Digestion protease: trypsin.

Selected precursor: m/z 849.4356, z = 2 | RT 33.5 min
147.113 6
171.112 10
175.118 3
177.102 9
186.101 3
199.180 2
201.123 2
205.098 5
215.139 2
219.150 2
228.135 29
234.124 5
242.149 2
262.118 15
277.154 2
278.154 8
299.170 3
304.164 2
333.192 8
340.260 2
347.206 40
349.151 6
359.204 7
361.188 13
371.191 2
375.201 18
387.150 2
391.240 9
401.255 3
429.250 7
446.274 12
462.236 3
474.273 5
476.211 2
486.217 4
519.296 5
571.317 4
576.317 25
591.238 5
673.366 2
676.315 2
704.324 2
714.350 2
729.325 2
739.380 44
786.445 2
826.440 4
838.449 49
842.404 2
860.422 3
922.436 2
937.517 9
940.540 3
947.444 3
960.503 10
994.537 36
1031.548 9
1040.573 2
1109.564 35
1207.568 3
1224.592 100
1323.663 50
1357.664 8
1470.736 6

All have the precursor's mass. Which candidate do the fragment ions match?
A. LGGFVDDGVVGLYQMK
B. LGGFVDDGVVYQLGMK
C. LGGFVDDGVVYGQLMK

Answer: C

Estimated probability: 0.99
Ions assigned:
147.11: y1+ +K
278.15: y2+ +M
391.24: y3+ +L
519.30: y4+ +Q
576.32: y5+ +G
739.38: y6+ +Y
838.45: y7+ +V
937.52: y8+ +V
994.54: y9+ +G
1109.56: y10+ +D
1224.59: y11+ +D
1323.66: y12+ +V
1470.74: y13+ +F
171.11: b2+ +LG
228.14: b3+ +G
375.20: b4+ +F
474.27: b5+ +V
704.32: b7+ +DD
860.42: b9+ +GV
1207.57: y11-NH3+
842.40: b9-H2O+
347.21: a4+
446.27: a5+
177.10: GF-CO internal
205.10: GF internal
242.15: QL internal
262.12: GGF internal
299.17: GQL internal
304.16: GFV internal
349.15: YGQ internal
361.19: GGFV internal
371.19: DGVV internal
387.15: VDDG internal
462.24: YGQL internal